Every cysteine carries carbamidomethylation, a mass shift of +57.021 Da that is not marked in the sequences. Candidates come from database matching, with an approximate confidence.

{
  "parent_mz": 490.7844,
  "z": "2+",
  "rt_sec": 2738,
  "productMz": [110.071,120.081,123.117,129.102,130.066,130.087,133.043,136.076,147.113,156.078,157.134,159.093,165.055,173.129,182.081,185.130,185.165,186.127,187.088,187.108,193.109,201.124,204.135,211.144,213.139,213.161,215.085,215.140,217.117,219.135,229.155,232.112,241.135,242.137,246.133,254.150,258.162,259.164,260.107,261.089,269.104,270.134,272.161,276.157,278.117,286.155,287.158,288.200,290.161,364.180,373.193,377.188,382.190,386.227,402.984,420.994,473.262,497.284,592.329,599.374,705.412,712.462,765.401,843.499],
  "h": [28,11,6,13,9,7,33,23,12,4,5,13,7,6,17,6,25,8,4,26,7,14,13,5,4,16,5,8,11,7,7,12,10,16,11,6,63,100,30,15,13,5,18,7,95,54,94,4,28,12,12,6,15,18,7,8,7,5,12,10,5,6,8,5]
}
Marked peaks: y1 +K at 147.113, y2 +E at 276.157, y5 +PII at 599.374, y6 +I at 712.462, y7 +M at 843.499, b2 +HM at 269.104, b3 +I at 382.190, b5 +PI at 592.329, b6 +I at 705.412, y1-H2O at 129.102, y1-NH3 at 130.087, b3-H2O at 364.180, imm(H) at 110.071
Leading candidate: HMIPIIEK
ID confidence: high
Alternative assignments: n/a
Calculated monoisotopic mass: 979.5525 Da; Mass error: +1.8 ppm; Intensity explained: 13%; Cleavages seen: 6 of 7; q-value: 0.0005; Precursor neutral mass: 979.554 Da; Specificity: one end was not made by the enzyme

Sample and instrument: The biological material was derived from Danio rerio. Zebrafish carrying CRISPR knockout alleles of naa80, the actin N-terminal acetyltransferase, were used to test whether Naa80 acetylates actins in vivo. Skeletal muscle, heart and gut from wild-type, heterozygous and homozygous (two allele) adult fish were analysed by shotgun proteomics to read actin N-terminal acetylation status. Sample details: material: gut; genotype: wild type. Proteins were proteolysed with trypsin. The spectra come from Orbitrap Exploris 480, and fragmentation was by HCD.